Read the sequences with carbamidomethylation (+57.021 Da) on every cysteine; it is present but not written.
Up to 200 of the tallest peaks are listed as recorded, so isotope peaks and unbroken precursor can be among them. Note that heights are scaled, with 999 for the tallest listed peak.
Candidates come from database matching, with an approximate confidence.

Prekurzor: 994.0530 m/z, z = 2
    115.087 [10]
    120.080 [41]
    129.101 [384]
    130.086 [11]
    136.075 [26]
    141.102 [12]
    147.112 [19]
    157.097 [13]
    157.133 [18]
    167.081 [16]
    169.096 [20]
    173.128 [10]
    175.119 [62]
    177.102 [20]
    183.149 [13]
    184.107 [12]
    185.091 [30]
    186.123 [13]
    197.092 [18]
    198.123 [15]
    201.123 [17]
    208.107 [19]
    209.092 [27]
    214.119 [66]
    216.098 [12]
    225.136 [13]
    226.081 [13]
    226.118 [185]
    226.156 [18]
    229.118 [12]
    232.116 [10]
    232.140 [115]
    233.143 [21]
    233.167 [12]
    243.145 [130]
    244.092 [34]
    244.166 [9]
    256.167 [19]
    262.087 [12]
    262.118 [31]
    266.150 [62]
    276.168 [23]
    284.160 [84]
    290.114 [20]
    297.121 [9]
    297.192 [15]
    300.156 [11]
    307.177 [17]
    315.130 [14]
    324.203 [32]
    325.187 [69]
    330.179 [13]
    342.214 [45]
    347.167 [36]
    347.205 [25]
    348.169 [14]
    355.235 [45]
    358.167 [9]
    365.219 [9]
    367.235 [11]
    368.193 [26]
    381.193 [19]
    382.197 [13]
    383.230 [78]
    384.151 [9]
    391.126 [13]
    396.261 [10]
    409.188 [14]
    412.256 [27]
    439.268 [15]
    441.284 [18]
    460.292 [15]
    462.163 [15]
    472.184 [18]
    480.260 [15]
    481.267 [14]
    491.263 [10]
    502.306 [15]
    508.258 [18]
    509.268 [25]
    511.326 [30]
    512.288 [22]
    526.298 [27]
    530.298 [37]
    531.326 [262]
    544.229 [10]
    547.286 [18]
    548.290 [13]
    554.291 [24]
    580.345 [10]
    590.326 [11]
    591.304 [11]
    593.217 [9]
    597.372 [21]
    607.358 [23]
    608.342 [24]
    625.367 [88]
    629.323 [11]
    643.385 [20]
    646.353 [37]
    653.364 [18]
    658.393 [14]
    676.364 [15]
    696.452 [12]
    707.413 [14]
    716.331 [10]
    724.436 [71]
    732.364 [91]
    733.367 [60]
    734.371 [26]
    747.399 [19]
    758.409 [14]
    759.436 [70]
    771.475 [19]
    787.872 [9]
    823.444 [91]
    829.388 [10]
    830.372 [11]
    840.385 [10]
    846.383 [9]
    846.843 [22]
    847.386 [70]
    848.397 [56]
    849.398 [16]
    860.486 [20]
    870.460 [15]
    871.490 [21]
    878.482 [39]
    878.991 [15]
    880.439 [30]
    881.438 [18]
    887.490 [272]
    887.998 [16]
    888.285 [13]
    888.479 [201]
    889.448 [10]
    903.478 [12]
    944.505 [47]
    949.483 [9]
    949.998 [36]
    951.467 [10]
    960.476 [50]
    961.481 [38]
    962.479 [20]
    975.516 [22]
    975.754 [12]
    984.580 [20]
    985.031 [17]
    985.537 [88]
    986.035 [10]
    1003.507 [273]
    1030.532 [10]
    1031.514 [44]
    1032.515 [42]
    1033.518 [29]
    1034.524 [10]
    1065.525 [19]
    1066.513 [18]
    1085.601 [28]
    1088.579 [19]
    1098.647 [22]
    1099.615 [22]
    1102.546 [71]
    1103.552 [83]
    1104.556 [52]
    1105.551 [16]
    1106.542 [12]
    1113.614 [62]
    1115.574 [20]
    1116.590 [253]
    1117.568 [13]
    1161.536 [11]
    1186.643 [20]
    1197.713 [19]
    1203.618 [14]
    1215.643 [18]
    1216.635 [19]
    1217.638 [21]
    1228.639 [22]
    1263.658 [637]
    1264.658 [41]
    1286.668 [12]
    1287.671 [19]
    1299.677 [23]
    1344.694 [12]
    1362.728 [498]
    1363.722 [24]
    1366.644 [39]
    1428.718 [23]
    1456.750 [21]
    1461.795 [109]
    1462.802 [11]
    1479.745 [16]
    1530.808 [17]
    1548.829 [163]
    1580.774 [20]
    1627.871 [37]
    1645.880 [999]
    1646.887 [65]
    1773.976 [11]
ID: VNKPSVVFIDEIDALATR
Confidence: 90%
Theoretical neutral mass: 1986.0786 Da
Precursor mass error: +6.5 ppm
From protein: Inactive ATP-dependent zinc metalloprotease FTSHI 1 (KIW84_070709, A0A9D4VH19)
Species: Pisum sativum
Observed mass: 1986.091 Da
Residues whose order the peaks leave open: none
Ions assigned:
Imm-F 120.080
internal PS-CO 157.097
internal PS-H2O 167.081
y1 175.119
internal PS 185.091
a2 186.123
b2-NH3 197.092
internal ID-CO 201.123
b2 214.119
internal KP 226.156
internal ID 229.118
internal NK 243.145
internal ALA 256.167
internal PSV-H2O 266.150
y2 276.168
internal PSV 284.160
internal IDA 300.156
b3-H2O 324.203
b3-NH3 325.187
y3-NH3 330.179
b3 342.214
y3 347.205
internal PSVV 383.230
internal KPSV 412.256
b4 439.268
y4 460.292
b5-NH3 509.268
b5 526.298
internal PSVVF 530.298
y5 531.326
a6 597.372
b6-H2O 607.358
b6-NH3 608.342
b6 625.367
y6-NH3 629.323
internal PSVVFI 643.385
y6 646.353
b7-NH3 707.413
b7 724.436
y7 759.436
y15^2 823.444
y8-H2O 870.460
y16-H2O^2 878.482
y16-H2O^2 isotope 878.991
y16^2 887.490
y16^2 isotope 887.998
y8 888.479
y17^2 944.505
b9 984.580
parent-NH3^2 985.537
parent-NH3^2 isotope 986.035
y9 1003.507
b10 1099.615
y10 1116.590
y11 1263.658
y11 isotope 1264.658
y12 1362.728
y12 isotope 1363.722
y13 1461.795
y13 isotope 1462.802
y14-H2O 1530.808
y14 1548.829
y15-H2O 1627.871
y15 1645.880
y15 isotope 1646.887
y16 1773.976

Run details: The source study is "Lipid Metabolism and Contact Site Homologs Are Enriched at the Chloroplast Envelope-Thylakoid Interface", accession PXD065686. Source species: Lathyrus oleraceus. Cleaved with trypsin. Measured on Orbitrap Eclipse.